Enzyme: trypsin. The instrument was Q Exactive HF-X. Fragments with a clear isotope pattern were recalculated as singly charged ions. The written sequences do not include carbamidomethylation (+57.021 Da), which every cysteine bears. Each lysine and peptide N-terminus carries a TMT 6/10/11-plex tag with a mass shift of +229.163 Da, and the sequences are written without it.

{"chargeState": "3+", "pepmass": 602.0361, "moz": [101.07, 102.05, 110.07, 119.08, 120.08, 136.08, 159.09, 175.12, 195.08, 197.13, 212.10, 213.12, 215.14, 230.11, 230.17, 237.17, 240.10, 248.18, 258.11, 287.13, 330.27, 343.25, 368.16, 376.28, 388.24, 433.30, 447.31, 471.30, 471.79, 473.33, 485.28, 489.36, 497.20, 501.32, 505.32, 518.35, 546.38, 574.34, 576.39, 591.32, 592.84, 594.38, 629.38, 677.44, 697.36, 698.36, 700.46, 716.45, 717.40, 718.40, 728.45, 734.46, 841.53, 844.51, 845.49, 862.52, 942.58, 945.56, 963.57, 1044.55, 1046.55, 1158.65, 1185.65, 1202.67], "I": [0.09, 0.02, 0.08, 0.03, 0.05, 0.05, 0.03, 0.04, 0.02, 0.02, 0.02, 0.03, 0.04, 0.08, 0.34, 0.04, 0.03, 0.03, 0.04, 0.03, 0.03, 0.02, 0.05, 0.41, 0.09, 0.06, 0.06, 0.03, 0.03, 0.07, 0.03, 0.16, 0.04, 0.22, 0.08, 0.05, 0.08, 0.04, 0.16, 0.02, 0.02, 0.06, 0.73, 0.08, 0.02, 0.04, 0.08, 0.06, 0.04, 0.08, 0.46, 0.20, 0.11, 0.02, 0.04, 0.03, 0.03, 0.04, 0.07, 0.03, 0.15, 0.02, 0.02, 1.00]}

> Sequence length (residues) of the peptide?
A total of 13 residues.

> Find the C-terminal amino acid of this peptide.
K (lysine).

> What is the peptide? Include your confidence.
GTIQVITQGTSLK (confidence 99%)

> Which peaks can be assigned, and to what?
[(101.07, "Q immonium"), (197.13, "int TI-H2O"), (212.10, "int TQ-H2O"), (215.14, "int TI"), (230.11, "int TQ"), (230.17, "cleaved tag"), (287.13, "int TQG"), (376.28, "y1"), (388.24, "b2"), (473.33, "a3"), (489.36, "y2"), (501.32, "b3"), (576.39, "y3"), (629.38, "b4"), (677.44, "y4"), (700.46, "a5"), (716.45, "y5-H2O"), (728.45, "b5"), (734.46, "y5"), (841.53, "b6"), (844.51, "y6-H2O"), (845.49, "y6-NH3"), (862.52, "y6"), (942.58, "b7"), (945.56, "y7-H2O"), (963.57, "y7")]

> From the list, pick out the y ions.
y1, y2, y3, y4, y5, y6 and y7.

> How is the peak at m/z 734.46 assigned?
Ion: y5. m/z: 734.46. Corresponds to the last 5 residues (GTSLK), charge 1+.

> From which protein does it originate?
D-3-phosphoglycerate dehydrogenase (PHGDH, O43175), residues 352 to 364.

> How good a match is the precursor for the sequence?
Calculated m/z 602.0363 implies an error of -0.4 ppm.